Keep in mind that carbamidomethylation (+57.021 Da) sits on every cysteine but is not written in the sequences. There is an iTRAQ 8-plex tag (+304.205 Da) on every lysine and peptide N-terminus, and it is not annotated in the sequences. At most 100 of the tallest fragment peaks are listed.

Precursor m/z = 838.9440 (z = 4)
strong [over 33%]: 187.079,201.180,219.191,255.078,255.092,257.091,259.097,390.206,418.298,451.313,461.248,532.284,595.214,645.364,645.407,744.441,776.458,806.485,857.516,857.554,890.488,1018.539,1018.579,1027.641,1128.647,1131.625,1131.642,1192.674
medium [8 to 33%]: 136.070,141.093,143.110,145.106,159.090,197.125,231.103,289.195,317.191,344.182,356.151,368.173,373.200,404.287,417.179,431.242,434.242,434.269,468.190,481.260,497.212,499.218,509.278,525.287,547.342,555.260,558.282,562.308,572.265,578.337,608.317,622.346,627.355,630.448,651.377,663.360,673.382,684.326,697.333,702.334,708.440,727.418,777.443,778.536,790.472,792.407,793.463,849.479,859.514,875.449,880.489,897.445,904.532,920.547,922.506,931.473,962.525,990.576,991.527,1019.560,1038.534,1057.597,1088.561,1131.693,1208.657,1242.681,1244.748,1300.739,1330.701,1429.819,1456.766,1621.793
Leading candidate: EQTLNQLLTEMDGFEGNTGIIVIAATNR
Reliability: highly likely
Mods: only the fixed ones; Monoisotopic mass: 3351.7287 Da; Share of listed intensity explained: 27%; Bond coverage: 13 of 27; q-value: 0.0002; Residues whose order the peaks leave open: E1-Q2, L8-T18, G19-I20, T26-R28
Fragment annotation: y3 (390.206), y4 (461.248), y5 (532.284), y6 (645.364), y7 (744.441), y8 (857.516), y10 (1027.641), b2 (562.308), b3 (663.360), b4 (776.458), b5 (890.488), b6 (1018.539), b7 (1131.625), y6-H2O (627.355), y7-NH3 (727.418), y18-NH3(2+) (931.473), b10-H2O (1456.766), internal LTE (344.182)

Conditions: Species of origin: Arachis hypogaea. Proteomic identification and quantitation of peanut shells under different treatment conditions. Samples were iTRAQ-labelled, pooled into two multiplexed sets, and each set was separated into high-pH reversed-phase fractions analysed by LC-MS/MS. Sample details: run type: fraction series; material: shell; extract: high-pH reversed-phase peptide fraction; itraq channels: mixed treatment conditions. Peptides were generated by digestion with trypsin. The measurements were made on TripleTOF 5600.